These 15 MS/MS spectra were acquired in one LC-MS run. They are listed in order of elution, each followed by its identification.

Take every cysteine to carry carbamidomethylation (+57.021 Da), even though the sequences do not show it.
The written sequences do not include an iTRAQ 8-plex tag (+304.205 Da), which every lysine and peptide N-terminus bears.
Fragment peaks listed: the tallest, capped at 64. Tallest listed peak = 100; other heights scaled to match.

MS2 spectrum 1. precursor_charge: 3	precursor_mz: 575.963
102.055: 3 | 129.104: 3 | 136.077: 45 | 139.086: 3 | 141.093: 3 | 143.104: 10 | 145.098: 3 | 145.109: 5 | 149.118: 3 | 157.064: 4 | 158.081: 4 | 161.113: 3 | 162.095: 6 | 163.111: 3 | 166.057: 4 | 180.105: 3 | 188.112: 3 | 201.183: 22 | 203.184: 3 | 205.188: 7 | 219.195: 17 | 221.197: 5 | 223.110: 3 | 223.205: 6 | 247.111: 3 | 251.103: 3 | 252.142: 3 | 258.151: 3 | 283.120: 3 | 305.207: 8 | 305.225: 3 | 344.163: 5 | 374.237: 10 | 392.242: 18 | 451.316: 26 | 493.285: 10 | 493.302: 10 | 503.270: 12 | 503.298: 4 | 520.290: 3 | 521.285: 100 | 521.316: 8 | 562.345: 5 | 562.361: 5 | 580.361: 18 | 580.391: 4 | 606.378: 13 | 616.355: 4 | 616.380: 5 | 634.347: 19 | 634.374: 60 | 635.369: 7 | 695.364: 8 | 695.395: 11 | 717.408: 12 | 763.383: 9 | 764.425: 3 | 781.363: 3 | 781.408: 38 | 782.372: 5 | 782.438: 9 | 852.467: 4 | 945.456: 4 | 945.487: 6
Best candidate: SEIM(+15.99)YSDEK (very high, 99%)
Bonds covered: 7 of 8; Measured neutral mass: 1724.867 Da; Stretches of unproven order: Y5-S6
Identified fragments: b2 at 521.29, b3 at 634.37, Y immonium at 136.08, b4 at 781.41, y1 at 451.32, y2 at 580.36, b1 at 392.24, a3 at 606.38, b2-H2O at 503.27, b4-CH4SO at 717.41, y3 at 695.40, a2 at 493.29, b4-H2O at 763.38, y5 at 945.49, y2-H2O at 562.35, b3-H2O at 616.36, internal YS-CO at 223.11, E immonium at 102.06, internal YS at 251.10

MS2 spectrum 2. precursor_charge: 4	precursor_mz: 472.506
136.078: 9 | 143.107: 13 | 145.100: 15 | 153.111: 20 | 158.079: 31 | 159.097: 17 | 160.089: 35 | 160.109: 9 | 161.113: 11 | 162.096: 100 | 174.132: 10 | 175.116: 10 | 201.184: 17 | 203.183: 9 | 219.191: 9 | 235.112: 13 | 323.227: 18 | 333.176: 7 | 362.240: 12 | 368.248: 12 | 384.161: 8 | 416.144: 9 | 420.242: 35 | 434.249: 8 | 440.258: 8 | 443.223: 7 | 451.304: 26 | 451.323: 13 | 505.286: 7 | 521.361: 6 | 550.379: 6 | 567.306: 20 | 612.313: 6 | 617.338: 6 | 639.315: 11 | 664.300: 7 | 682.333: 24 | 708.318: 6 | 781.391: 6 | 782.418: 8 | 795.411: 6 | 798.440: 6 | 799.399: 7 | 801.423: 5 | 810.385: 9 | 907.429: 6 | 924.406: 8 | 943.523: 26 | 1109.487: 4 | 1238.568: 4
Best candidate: DFDQNQGEVVK (very high, 99%)
Bonds covered: 7 of 10; Measured neutral mass: 1885.995 Da; Stretches of unproven order: N5-E8
Identified fragments: b1 at 420.24, b3 at 682.33, b2 at 567.31, y1 at 451.32, b4 at 810.39, y2 at 550.38, b8 at 1238.57

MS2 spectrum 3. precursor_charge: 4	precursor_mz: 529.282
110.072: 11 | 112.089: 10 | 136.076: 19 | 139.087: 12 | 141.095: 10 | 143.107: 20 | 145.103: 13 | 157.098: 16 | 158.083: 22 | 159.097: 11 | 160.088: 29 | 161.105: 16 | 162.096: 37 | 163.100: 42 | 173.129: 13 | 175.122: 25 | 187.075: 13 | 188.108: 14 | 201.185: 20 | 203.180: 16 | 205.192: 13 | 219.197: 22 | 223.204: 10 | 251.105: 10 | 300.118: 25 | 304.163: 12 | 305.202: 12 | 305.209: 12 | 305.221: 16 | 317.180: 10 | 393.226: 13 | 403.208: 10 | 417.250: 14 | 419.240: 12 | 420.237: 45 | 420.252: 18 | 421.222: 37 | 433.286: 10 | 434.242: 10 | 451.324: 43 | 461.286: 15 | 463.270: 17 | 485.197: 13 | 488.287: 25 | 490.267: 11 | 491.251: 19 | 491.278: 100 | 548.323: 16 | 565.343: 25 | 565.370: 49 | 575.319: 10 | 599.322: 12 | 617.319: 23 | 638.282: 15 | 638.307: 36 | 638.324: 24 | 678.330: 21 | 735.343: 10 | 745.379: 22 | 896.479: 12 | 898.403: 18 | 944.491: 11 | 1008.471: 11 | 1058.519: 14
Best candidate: DAM(+15.99)PSDANLNSINK (high, 90%)
Bonds covered: 6 of 13; Measured neutral mass: 2113.099 Da; Stretches of unproven order: P4-A7, N8-I12
Identified fragments: b2 at 491.28, y2 at 565.37, b1 at 420.24, y1 at 451.32, b3 at 638.31, internal PSD at 300.12, y6-NH3++ at 488.29, b8-CH4SO at 1058.52, b7 at 1008.47

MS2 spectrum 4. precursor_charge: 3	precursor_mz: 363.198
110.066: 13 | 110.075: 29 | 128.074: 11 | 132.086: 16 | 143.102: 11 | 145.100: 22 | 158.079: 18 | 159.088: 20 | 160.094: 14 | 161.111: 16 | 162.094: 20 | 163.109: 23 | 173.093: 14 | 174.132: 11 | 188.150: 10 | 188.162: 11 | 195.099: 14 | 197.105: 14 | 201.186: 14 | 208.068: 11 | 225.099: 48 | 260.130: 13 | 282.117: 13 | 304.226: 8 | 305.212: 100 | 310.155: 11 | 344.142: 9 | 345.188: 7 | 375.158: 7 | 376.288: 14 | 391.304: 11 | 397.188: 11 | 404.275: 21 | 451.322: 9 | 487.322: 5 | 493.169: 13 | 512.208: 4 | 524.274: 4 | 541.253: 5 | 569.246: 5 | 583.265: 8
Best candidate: VTWSHGP (high, 90%)
Bonds covered: 5 of 6; Measured neutral mass: 1086.572 Da; Stretches of unproven order: G6-P7
Identified fragments: b1 at 404.28, y2 at 173.09, a1 at 376.29, y4 at 397.19, y3 at 310.16, y5 at 583.27, b2-H2O at 487.32

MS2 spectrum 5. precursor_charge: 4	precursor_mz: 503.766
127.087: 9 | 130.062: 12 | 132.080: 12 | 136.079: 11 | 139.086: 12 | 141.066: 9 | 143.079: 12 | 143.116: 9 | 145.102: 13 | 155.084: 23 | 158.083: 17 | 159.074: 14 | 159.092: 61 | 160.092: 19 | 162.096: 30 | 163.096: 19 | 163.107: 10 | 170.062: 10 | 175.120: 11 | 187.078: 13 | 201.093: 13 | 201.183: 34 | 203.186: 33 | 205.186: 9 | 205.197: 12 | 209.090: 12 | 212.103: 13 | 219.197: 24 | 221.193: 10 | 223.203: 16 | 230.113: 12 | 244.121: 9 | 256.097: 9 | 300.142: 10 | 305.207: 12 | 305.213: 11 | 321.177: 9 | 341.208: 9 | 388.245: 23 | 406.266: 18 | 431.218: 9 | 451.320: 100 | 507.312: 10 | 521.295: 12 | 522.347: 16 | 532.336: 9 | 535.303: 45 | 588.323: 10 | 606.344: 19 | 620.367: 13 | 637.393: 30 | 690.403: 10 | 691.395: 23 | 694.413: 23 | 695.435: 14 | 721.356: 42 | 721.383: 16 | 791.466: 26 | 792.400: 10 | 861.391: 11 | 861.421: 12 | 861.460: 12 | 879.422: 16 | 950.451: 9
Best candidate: TEADASAAAEPGWK (very high, 99%)
Bonds covered: 11 of 13; Measured neutral mass: 2011.035 Da; Stretches of unproven order: A8-E10
Identified fragments: y1 at 451.32, W immonium at 159.09, b2 at 535.30, b4 at 721.36, y2 at 637.39, y4 at 791.47, y3 at 694.41, b3 at 606.34, b1 at 406.27, b6 at 879.42, internal ASA-H2O at 212.10, y2-NH3 at 620.37, internal ASA at 230.11, b6-H2O at 861.42, whole tag at 305.21, b5 at 792.40, a2 at 507.31, b3-H2O at 588.32, b7 at 950.45

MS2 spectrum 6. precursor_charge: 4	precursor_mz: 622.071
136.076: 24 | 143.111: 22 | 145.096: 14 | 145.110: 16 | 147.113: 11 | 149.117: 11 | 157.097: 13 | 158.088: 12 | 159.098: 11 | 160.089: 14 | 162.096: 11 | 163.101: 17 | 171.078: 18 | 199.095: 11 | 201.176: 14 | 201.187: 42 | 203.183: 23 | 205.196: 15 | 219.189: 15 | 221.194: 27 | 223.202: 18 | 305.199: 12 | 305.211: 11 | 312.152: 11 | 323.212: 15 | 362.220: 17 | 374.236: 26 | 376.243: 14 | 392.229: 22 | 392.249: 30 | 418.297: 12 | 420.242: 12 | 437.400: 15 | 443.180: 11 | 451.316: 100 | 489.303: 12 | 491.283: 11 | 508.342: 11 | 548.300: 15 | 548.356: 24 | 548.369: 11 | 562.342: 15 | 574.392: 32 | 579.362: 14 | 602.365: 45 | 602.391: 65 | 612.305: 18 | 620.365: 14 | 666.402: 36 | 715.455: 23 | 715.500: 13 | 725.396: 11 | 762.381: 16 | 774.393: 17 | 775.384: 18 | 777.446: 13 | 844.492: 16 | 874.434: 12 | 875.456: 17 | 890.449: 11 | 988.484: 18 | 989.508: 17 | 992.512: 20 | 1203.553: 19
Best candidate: SPLIESTANMDNNQSQK (high, 90%)
Bonds covered: 8 of 16; Measured neutral mass: 2484.255 Da; Stretches of unproven order: S6-Q14
Identified fragments: y1 at 451.32, b3 at 602.39, y3 at 666.40, a3 at 574.39, b1 at 392.25, b4 at 715.46, b5 at 844.49, y2-NH3 at 562.34, y2 at 579.36, y4-NH3 at 777.45, b2 at 489.30, whole tag at 305.21

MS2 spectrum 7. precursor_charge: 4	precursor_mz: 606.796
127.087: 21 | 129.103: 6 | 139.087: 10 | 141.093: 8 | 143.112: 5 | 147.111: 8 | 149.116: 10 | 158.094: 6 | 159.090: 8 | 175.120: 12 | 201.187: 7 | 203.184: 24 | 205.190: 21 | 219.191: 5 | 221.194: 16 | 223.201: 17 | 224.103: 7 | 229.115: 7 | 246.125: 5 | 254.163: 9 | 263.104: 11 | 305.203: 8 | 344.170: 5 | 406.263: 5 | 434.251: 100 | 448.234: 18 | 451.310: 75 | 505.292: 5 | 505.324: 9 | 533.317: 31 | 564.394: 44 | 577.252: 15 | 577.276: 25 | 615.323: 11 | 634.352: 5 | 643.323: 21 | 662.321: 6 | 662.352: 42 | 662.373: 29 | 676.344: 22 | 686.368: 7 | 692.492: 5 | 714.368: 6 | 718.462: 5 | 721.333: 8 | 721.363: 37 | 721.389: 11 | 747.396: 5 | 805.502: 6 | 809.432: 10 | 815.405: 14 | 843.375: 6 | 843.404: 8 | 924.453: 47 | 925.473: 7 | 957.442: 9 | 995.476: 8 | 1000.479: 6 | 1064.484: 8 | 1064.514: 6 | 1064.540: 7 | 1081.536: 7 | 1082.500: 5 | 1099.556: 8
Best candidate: EATDPRPYEAENAVESWR (high, 90%)
Bonds covered: 7 of 17; Measured neutral mass: 2423.155 Da; Stretches of unproven order: T3-D4, P5-A13, S16-W17
Identified fragments: b1 at 434.25, b14++ at 924.45, b4 at 721.36, y4 at 577.28, y5 at 676.34, internal PRPYE at 643.32, y3 at 448.23, y1 at 175.12, W immonium at 159.09, y7-H2O at 843.40, y1-NH3 at 158.09, y2-NH3 at 344.17, b2 at 505.29, a1 at 406.26

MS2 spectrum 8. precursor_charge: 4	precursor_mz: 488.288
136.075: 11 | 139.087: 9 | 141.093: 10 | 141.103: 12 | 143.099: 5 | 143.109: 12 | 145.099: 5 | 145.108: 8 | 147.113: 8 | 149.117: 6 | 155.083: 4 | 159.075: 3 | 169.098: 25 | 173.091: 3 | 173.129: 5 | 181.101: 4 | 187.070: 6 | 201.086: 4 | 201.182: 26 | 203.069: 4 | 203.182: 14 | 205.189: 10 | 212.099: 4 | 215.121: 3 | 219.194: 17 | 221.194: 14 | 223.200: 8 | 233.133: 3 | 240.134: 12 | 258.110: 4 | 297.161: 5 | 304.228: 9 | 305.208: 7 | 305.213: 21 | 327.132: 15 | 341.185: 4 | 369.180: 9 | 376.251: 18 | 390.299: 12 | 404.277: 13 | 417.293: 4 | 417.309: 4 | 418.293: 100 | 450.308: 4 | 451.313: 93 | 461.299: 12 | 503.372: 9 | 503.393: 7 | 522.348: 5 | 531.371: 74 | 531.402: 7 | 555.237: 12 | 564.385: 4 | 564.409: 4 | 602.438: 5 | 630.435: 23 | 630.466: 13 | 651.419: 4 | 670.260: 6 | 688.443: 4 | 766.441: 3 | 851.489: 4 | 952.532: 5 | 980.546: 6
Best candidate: LLVPAAEGEDSLK (high, 90%)
Bonds covered: 8 of 12; Measured neutral mass: 1949.123 Da; Stretches of unproven order: P4-E7, G8-E9
Identified fragments: b1 at 418.29, y1 at 451.31, b2 at 531.37, b3 at 630.44, internal PAA at 240.13, a1 at 390.30, internal PAAEGE at 555.24, whole tag at 305.21, a2 at 503.39, y6 at 952.53, a3 at 602.44, y3 at 651.42, y2 at 564.41, y4 at 766.44

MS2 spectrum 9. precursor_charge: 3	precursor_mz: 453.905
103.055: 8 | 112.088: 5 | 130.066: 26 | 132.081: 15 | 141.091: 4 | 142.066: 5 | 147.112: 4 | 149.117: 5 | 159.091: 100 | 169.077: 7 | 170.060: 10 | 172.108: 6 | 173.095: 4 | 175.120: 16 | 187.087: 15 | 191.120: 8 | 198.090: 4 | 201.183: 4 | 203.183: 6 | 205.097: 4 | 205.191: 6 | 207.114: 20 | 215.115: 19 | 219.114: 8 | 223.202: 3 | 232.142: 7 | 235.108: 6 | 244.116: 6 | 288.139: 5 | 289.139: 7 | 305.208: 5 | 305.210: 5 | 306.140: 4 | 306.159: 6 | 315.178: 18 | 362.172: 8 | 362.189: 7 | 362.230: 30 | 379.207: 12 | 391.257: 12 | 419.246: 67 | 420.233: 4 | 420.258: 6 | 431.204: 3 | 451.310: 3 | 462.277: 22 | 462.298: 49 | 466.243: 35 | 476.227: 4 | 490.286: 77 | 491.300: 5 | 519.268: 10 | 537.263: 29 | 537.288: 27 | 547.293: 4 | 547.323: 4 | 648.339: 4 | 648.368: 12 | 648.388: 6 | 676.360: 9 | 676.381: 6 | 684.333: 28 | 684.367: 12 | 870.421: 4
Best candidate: GGAWFASFGR (very high, 99%)
Bonds covered: 8 of 9; Measured neutral mass: 1358.693 Da; Stretches of unproven order: G2-A3
Identified fragments: W immonium at 159.09, b3 at 490.29, a3 at 462.30, y4 at 466.24, b1 at 362.23, y6 at 684.33, y5 at 537.29, internal SF-CO at 207.11, y2-NH3 at 215.12, y1 at 175.12, y3 at 379.21, a2 at 391.26, y5-H2O at 519.27, internal FA-CO at 191.12, internal FA at 219.11, y2 at 232.14, y3-NH3 at 362.19, internal SF at 235.11, b4 at 676.38, R-NH3 immonium at 112.09, whole tag at 305.21, internal AWFA at 476.23, internal FG at 205.10, y7 at 870.42

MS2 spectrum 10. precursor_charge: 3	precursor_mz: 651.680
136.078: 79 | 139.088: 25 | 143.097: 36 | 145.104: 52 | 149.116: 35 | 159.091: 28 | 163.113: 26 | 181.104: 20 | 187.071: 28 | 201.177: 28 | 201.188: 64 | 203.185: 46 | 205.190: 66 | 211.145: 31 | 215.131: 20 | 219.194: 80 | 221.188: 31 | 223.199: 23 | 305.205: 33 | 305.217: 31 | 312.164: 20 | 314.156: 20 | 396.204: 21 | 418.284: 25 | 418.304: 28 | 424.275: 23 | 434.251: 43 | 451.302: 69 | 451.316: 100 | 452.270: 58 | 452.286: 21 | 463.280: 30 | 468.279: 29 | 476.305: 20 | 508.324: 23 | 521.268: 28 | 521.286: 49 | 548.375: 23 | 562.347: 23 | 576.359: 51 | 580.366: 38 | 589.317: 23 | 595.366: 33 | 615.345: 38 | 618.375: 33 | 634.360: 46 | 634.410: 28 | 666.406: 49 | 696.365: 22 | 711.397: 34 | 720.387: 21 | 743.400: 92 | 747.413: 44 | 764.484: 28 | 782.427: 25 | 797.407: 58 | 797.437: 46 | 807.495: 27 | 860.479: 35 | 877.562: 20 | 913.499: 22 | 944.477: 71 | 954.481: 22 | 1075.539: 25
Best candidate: FYQLGEEAMEK (very high, 99%)
Bonds covered: 8 of 10; Measured neutral mass: 1952.018 Da; Stretches of unproven order: L4-G5
Identified fragments: y1 at 451.32, b3 at 743.40, Y immonium at 136.08, y2 at 580.37, b2 at 615.35, y3 at 711.40, y4 at 782.43, y2-H2O at 562.35, b5 at 913.50, b1 at 452.29

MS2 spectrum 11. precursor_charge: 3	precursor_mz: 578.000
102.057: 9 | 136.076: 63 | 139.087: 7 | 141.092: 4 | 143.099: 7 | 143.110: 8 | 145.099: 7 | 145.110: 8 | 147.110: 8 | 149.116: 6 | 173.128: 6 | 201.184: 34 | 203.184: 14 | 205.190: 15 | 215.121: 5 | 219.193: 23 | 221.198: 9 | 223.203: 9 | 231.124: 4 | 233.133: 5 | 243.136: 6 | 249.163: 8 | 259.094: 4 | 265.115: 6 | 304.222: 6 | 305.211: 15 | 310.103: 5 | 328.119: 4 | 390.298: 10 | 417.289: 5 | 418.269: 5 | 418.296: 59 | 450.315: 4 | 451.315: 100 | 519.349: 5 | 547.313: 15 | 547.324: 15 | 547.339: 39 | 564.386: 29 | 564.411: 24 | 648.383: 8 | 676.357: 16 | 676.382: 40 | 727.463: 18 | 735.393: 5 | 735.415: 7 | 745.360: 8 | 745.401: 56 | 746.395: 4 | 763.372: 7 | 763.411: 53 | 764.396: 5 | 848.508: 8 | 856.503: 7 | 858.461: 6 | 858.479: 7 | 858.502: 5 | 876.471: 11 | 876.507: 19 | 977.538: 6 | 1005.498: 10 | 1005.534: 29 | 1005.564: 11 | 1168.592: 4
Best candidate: LEESLEYLK (very high, 99%)
Bonds covered: 8 of 8; Measured neutral mass: 1730.978 Da; Stretches of unproven order: none
Identified fragments: y1 at 451.32, Y immonium at 136.08, b1 at 418.30, b4-H2O at 745.40, b4 at 763.41, b3 at 676.38, b2 at 547.34, b6 at 1005.53, y2 at 564.41, b5 at 876.51, y3 at 727.46, whole tag at 305.21, a1 at 390.30, a3 at 648.38, y4 at 856.50, b5-H2O at 858.48, a4 at 735.42, a6 at 977.54, a2 at 519.35, internal EE at 259.09, b7 at 1168.59

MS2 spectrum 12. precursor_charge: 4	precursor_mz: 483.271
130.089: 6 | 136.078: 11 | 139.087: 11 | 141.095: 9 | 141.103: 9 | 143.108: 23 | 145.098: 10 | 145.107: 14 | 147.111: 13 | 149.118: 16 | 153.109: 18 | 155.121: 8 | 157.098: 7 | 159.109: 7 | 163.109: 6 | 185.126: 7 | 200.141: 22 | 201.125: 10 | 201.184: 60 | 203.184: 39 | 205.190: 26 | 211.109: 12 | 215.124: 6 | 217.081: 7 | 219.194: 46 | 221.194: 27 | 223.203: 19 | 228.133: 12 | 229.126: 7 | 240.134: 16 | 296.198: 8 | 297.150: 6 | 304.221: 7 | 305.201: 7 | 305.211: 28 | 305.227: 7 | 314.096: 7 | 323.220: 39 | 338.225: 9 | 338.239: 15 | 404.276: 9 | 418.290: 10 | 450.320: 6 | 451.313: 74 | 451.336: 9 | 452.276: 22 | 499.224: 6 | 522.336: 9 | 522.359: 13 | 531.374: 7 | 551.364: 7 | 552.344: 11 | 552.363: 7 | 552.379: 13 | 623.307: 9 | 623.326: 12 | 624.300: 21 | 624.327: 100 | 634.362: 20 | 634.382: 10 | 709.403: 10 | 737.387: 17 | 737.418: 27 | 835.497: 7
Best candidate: FGDLLNIDDTAK (high, 90%)
Bonds covered: 5 of 11; Measured neutral mass: 1929.055 Da; Stretches of unproven order: G2-D3, L5-T10
Identified fragments: b3 at 624.33, y1 at 451.31, whole tag at 305.21, b4 at 737.42, b1 at 452.28, y2 at 522.36

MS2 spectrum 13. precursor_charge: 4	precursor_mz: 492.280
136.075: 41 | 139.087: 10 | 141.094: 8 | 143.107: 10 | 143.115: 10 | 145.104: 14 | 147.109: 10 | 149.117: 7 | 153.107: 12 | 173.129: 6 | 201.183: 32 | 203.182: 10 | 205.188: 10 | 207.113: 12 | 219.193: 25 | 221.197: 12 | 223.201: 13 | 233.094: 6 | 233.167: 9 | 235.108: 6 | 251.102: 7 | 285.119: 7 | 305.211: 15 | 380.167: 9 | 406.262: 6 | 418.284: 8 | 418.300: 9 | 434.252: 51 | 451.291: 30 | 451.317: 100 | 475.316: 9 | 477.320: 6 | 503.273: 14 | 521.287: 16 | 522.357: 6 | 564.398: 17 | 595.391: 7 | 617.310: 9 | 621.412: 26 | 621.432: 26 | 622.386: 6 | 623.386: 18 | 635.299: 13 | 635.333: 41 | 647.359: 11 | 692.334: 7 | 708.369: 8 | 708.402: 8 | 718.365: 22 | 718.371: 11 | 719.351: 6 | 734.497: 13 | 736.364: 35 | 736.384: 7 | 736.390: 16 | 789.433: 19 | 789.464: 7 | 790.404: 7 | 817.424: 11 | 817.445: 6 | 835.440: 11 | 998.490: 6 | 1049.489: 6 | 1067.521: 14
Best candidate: ESNTVYSFLGLK (very high, 99%)
Bonds covered: 9 of 11; Measured neutral mass: 1965.091 Da; Stretches of unproven order: Y6-F8
Identified fragments: y1 at 451.32, b1 at 434.25, Y immonium at 136.08, b3 at 635.33, y3 at 621.43, b4-H2O at 718.37, y2 at 564.40, b2 at 521.29, whole tag at 305.21, b2-H2O at 503.27, b7-H2O at 1067.52, y4 at 734.50, internal SF-CO at 207.11, b5 at 835.44, b3-H2O at 617.31, b4 at 736.38, internal YS at 251.10, internal SF at 235.11, b4-NH3 at 719.35, a1 at 406.26, b5-H2O at 817.45

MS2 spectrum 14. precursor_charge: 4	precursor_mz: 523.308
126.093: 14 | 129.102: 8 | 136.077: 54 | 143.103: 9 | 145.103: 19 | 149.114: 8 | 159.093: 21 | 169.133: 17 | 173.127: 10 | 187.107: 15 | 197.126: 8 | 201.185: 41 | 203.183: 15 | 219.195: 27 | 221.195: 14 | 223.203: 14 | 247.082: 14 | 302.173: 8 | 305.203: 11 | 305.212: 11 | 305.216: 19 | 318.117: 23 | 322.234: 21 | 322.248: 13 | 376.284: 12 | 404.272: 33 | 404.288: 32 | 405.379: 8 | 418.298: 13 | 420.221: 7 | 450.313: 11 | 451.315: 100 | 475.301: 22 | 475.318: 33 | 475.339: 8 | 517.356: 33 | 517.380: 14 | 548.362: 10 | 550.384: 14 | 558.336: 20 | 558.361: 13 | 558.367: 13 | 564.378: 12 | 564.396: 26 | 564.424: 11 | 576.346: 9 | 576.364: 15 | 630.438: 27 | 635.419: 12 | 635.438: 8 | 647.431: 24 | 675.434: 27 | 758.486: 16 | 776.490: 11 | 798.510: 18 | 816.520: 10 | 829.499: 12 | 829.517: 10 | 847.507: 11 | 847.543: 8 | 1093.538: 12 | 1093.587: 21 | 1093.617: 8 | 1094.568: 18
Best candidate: VLIWNLDVGEPVK (high, 90%)
Bonds covered: 8 of 12; Measured neutral mass: 2089.203 Da; Stretches of unproven order: N5-G9
Identified fragments: y1 at 451.32, b2 at 517.36, b1 at 404.29, b3 at 630.44, y3 at 647.43, W immonium at 159.09, b4-H2O at 798.51, y4-H2O at 758.49, y2 at 550.38, a1 at 376.28, whole tag at 305.21, y4 at 776.49, b4 at 816.52

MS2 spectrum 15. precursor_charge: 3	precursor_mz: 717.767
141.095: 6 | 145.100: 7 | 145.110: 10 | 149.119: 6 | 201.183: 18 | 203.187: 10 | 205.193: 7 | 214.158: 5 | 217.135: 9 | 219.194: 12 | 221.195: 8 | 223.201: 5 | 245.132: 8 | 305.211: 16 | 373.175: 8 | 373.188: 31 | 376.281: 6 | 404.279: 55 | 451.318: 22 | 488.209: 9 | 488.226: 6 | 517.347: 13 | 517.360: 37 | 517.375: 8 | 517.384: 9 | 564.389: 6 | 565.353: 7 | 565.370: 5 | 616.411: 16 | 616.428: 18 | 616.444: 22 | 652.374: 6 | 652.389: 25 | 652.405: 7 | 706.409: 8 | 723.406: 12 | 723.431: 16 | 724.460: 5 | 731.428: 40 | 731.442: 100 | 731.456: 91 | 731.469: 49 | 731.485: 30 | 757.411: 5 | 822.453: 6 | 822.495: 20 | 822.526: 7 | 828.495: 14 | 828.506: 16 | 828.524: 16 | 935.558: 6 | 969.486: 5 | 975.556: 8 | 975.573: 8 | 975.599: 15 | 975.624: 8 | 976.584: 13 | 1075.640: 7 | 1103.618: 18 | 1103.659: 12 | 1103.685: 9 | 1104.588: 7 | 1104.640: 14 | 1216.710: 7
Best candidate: VIVDPFQILVASNK (very high, 99%)
Bonds covered: 13 of 13; Measured neutral mass: 2150.279 Da; Stretches of unproven order: none
Identified fragments: b4 at 731.46, b1 at 404.28, b2 at 517.36, y3 at 652.39, y1 at 451.32, y5 at 822.50, b3 at 616.43, b7 at 1103.62, b5 at 828.51, whole tag at 305.21, y4 at 723.43, internal DPFQ at 488.21, b6 at 975.57, y4-NH3 at 706.41, b8 at 1216.71, y2 at 565.35, a7 at 1075.64, a1 at 376.28

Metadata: Organism: Felis catus. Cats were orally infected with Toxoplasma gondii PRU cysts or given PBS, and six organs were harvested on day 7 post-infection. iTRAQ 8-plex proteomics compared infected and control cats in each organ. Conditions of this sample: time: 7 days post-infection. The protease used was trypsin. Measured on TripleTOF 5600.